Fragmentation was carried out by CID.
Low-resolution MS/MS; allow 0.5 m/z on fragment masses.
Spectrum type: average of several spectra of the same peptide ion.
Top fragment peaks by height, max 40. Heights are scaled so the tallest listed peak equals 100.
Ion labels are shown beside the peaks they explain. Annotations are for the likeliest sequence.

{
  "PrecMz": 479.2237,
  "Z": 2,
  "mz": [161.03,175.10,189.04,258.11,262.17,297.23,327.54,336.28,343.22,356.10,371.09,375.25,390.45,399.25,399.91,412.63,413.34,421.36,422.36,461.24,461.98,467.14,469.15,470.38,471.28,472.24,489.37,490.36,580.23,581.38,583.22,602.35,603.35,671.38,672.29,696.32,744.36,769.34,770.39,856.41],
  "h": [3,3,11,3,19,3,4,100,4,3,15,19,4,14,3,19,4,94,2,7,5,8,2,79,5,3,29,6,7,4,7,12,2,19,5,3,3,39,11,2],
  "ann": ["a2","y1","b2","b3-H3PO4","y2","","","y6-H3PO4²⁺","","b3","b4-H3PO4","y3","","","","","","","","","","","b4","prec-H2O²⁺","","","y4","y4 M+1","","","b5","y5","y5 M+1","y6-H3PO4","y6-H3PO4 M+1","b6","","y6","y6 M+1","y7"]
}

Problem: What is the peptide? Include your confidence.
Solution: TSS[+79.9663]LNLSR
Probability: 99%
Next best: none in contention

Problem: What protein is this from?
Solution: AP2/ERF domain-containing protein PFD0985w (PFD0985w, Q8I1N6), residues 2058 to 2065.

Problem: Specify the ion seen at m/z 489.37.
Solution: It is y4 at m/z 489.37: the last 4 residues (NLSR), charge 1+.